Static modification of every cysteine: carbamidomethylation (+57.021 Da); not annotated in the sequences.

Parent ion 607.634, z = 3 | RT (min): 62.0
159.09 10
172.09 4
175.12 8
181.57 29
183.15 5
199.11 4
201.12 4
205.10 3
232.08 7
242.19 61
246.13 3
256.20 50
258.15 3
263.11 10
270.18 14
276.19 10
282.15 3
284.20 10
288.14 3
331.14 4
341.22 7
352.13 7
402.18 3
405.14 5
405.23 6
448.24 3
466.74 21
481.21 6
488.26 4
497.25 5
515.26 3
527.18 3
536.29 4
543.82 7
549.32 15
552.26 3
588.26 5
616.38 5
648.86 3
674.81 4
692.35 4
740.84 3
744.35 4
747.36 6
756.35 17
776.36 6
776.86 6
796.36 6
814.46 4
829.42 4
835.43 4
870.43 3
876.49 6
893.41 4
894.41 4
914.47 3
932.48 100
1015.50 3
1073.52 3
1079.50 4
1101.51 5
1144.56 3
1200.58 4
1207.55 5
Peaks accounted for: a2+ = 242.19, y6+ = 756.35, b2+ = 270.18, immonium W = 159.09, b3+ = 341.22, y2+ = 352.13, internal PAHV = 405.23, y13++ isotope = 776.86, y13++ = 776.36, y10+ = 1207.55, y4+ = 588.26, y13-CH4SO++ = 744.35, internal VAC = 331.14, y6-CH4SO+ = 692.35, y8+ = 1079.50, y7-CH4SO+ = 829.42, y7+ = 893.41, y2-CH4SO+ = 288.14, internal ACIG = 402.18, y1+ = 205.10, y8-CH4SO+ = 1015.50, y12++ = 740.84, internal PAHVM(ox) = 552.26
Interpretation: K(ac)VACIGAWHPAHVM(ox)W
Match probability: 99%
Modifications: acetylation on K1 and oxidation on M14
Matched intensity: 32%
Cleavages seen: 9 of 14
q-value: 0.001
From protein: Large ribosomal subunit protein uL3 (RPL3, P14126)
Precursor neutral mass: 1819.880 Da
Termini: one end was not made by the enzyme

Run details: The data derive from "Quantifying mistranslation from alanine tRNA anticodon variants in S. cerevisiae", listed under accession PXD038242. Biological source: Saccharomyces cerevisiae. Conditions of this sample: material: cells; medium: medium lacking leucine and uracil. The sample was digested using trypsin. Acquisition: HCD on Orbitrap Eclipse.